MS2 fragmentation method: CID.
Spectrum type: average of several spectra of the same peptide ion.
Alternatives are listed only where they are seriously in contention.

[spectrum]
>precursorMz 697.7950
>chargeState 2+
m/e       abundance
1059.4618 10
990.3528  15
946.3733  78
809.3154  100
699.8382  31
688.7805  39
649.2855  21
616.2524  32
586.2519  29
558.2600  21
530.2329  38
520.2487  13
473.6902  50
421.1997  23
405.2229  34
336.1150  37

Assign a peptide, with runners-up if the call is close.
YGDIHC[+57.0215]EDMVR
Probability: 0.99

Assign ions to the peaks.
336.1150: b3; 405.2229: y3; 473.6902: y7++; 520.2487: y4; 530.2329: y8++; 558.2600: a5; 586.2519: b5; 616.2524: y10++; 649.2855: y5; 688.7805: parent-H2O++; 809.3154: y6; 946.3733: y7; 990.3528: b8; 1059.4618: y8

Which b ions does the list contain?
b3, b5 and b8.

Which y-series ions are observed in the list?
y3, y4, y5, y6, y7, y8 and y10.

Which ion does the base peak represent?
The ion at m/z 809.3154 is y6, corresponding to the last 6 residues (CEDMVR), charge 1+.